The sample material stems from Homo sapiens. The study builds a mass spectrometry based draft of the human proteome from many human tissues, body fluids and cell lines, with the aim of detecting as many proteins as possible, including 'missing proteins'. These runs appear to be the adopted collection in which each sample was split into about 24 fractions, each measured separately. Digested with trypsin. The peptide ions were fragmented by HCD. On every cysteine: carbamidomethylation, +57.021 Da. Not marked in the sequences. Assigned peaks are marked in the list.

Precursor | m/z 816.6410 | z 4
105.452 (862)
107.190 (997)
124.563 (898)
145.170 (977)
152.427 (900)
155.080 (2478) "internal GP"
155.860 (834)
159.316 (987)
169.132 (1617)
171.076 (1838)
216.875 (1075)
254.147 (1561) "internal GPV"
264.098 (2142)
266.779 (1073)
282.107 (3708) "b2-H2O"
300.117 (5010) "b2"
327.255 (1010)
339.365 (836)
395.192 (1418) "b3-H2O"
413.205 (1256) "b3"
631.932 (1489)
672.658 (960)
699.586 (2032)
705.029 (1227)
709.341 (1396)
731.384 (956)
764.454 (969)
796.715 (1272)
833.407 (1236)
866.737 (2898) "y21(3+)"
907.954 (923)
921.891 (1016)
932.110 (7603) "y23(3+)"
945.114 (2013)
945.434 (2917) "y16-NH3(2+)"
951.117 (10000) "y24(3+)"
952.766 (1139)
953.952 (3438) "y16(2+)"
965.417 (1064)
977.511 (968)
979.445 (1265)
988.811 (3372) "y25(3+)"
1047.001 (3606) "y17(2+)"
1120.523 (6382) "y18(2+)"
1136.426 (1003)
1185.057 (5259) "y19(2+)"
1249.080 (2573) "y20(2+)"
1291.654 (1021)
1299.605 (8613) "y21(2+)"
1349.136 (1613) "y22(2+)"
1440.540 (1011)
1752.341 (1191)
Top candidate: (ac)-EQLGPVTQEFWDNLEKETEGLRQEMSK [good, 90%]
Mods: acetylation on the N-terminus
Formula: C141H219N37O50S
Backbone bonds with an ion: 10 of 26
Protein's organism: Homo sapiens
Residues the ladder does not order: E1-Q2, D12-K27